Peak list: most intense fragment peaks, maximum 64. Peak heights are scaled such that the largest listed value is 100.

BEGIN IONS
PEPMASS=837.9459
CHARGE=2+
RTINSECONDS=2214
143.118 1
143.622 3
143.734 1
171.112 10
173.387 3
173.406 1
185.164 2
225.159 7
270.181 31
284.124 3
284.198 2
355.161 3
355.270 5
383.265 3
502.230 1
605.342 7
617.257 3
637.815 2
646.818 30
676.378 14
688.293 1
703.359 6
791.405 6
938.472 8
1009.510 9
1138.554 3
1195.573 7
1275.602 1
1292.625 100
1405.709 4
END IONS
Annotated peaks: 605.342 -> y5, 676.378 -> y6 +A, 791.405 -> y7 +D, 938.472 -> y8 +F, 1009.510 -> y9 +A, 1138.554 -> y10 +E, 1195.573 -> y11 +G, 1292.625 -> y12 +P, 646.818 -> y12^2, 1405.709 -> y13 +I, 703.359 -> y13^2, 171.112 -> b2 +VA, 270.181 -> b3 +V, 383.265 -> b4 +I, 1275.602 -> y12-17, 637.815 -> y12-18^2, 143.118 -> a2, 355.270 -> a4, 284.124 -> PGE internal, 284.198 -> AVI internal, 355.161 -> PGEA internal, 502.230 -> PGEAF internal, 617.257 -> PGEAFD internal
Plausible peptides:
  VAVIPGEAFDAPGYLR | high
Chemical formula: C78H119N19O22; Calculated mass: 1673.8777 Da; Matched intensity: 93%; Protein's organism: Ferrimicrobium acidiphilum; Measured neutral mass: 1673.877 Da; Stretches of unproven order: V1-A2, P12-R16

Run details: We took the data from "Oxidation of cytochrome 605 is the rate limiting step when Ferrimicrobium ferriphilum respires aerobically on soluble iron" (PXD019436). The sample was taken from Ferrimicrobium acidiphilum DSM 19497. The sample: run type: fraction series; strain: DSM 19497; material: cells; fraction: basic reverse phase fraction 11. Peptides were generated by digestion with trypsin. Instrument: Orbitrap Fusion; fragmentation: HCD.